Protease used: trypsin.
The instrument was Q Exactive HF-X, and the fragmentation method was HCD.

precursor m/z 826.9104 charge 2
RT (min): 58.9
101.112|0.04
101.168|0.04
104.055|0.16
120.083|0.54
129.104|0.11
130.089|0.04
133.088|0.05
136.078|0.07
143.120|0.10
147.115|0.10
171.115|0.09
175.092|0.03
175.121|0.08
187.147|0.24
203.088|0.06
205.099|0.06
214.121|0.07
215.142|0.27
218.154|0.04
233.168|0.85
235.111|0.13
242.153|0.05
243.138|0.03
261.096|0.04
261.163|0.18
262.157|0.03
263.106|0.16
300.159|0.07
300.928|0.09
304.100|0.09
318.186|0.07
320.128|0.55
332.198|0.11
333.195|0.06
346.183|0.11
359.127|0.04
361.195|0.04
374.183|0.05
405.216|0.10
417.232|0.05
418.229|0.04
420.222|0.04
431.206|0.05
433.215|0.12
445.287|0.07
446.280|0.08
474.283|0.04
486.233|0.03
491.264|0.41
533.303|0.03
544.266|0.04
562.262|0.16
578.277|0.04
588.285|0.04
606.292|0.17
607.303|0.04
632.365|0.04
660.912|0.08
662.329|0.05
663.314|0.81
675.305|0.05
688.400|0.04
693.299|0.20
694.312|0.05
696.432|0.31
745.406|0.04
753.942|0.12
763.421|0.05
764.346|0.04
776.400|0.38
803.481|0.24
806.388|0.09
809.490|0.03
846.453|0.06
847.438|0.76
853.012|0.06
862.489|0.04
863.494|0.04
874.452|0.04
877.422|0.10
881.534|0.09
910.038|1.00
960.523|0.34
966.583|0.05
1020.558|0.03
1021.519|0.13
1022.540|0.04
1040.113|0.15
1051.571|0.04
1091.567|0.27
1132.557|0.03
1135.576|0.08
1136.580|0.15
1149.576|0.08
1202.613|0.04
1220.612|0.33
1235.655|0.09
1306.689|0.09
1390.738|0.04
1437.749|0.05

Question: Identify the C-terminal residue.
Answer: R = arginine.

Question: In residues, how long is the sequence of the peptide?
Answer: 16 amino acid residues.

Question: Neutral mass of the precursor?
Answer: Applying (m/z − 1.00728) × 2 yields 1651.806 Da.

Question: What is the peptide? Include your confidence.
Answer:
#1 DFGIEMIAIGN(deam)GTASR (0.99)

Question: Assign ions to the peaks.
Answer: 104.055 is imm M; 120.083 is imm F; 143.120 is int. GI-CO; 171.115 is int. GI; 175.121 is y1; 205.099 is int. FG; 215.142 is int. IE-CO; 235.111 is a2; 242.153 is int. AIG; 243.138 is int. IE; 261.096 is int. EM; 262.157 is y2; 263.106 is b2; 300.159 is int. GIE; 318.186 is int. FGI; 320.128 is b3; 333.195 is y3; 405.216 is a4; 433.215 is b4; 491.264 is y5; 562.262 is b5; 588.285 is y6-H2O; 606.292 is y6; 663.314 is y7; 693.299 is b6; 776.400 is y8; 806.388 is b7; 847.438 is y9; 877.422 is b8; 960.523 is y10; 1091.567 is y11; 1220.612 is y12

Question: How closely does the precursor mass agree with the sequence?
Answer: Expected m/z 826.9011; deviation +11.3 ppm.

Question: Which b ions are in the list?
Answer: b2, b3, b4, b5, b6, b7 and b8.